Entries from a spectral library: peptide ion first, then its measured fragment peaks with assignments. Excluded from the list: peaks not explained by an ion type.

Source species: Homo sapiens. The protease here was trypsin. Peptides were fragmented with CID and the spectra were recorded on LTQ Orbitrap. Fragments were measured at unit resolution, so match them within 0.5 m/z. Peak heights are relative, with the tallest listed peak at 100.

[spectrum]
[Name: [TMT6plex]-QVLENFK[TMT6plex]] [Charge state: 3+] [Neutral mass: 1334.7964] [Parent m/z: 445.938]
#	Product m/z	Intensity %	Annotation
1	262.3	10	y(2)++
2	285.7	42	b(3)++
3	319.3	29	y(3)++
4	350.3	39	b(4)++
5	376.2	63	y(1)
6	377.3	7	y(1) isotope
7	383.9	10	y(4)++
8	407.3	15	b(5)++
9	457.3	30	b(2)
10	458.3	10	b(2) isotope
11	480.9	100	b(6)++
12	523.3	20	y(2)
13	524.3	6	y(2) isotope
14	570.3	40	b(3)
15	571.3	10	b(3) isotope
16	620.3	18	y(3)-NH3
17	621.3	5	y(3)-NH3 isotope
18	637.3	13	y(3)
19	638.4	4	y(3) isotope
20	699.4	24	b(4)
21	700.4	7	b(4) isotope
22	766.2	3	y(4)
23	813.4	19	b(5)
24	814.5	6	b(5) isotope
Certainty: 0.99

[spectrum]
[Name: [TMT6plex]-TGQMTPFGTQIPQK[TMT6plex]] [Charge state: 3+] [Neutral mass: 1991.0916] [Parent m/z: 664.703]
#	Product m/z	Intensity %	Annotation
1	301.2	18	y(3)++
2	357.7	4	y(4)++
3	376.2	3	y(1)
4	575.9	5	b(9)++
5	601.3	55	y(3)
6	602.4	11	y(3) isotope
7	630.9	10	b(10)-H2O++
8	639.9	11	b(10)++
9	687.5	12	b(11)-H2O++
10	696.6	100	b(11)++
11	714.4	4	y(4)
12	715.5	1	y(4) isotope
13	748.3	6	b(5)
14	749.3	1	b(5) isotope
15	992.4	2	b(7)
16	1278.6	3	b(10)
17	1391.7	6	b(11)
18	1392.8	5	b(11) isotope
Certainty: 0.99

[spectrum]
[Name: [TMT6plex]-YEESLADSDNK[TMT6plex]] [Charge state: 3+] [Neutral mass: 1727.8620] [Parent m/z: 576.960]
#	Product m/z	Intensity %	Annotation
1	346.8	17	y(4)++
2	376.2	44	y(1)
3	404.3	22	y(5)++
4	417.3	48	b(5)-H2O++
5	426.3	60	b(5)++
6	430.9	36	y(6)-H2O++
7	439.8	17	y(6)++
8	461.8	100	b(6)++
9	473.2	9	y(2)-NH3
10	490.2	78	y(2)
11	491.3	17	y(2) isotope
12	519.3	36	b(7)++
13	562.9	91	b(8)++
14	571.0	57	precursor-H2O+++
15	588.2	16	y(3)-NH3
16	605.3	47	y(3)
17	606.3	11	y(3) isotope
18	611.2	12	b(9)-H2O++
19	620.4	23	b(9)++
20	651.2	9	b(3)
21	675.2	10	y(4)-NH3
22	677.5	25	b(10)++
23	692.4	24	y(4)
24	789.3	13	y(5)-H2O
25	807.3	24	y(5)
26	851.4	58	b(5)
27	852.4	23	b(5) isotope
28	922.4	55	b(6)
29	923.4	19	b(6) isotope
30	1037.5	18	b(7)
Certainty: 0.99

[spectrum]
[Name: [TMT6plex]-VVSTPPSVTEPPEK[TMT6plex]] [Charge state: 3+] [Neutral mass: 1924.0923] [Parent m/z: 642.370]
#	Product m/z	Intensity %	Annotation
1	301.8	10	y(3)++
2	350.4	100	y(4)++
3	376.2	12	y(1)
4	377.3	2	y(1) isotope
5	489.9	14	b(8)-H2O++
6	499.1	8	b(8)++
7	540.6	9	b(9)-H2O++ or b(9)-NH3++
8	602.3	10	y(3)
9	603.3	4	y(3) isotope
10	604.7	37	b(10)-H2O++
11	614.2	31	b(10)++
12	616.3	5	b(4)
13	662.8	15	b(11)++
14	699.3	50	y(4)
15	996.5	2	b(8)
16	997.5	2	b(8) isotope
17	1097.6	2	b(9)
18	1226.6	27	b(10)
19	1227.6	26	b(10) isotope
Certainty: 0.99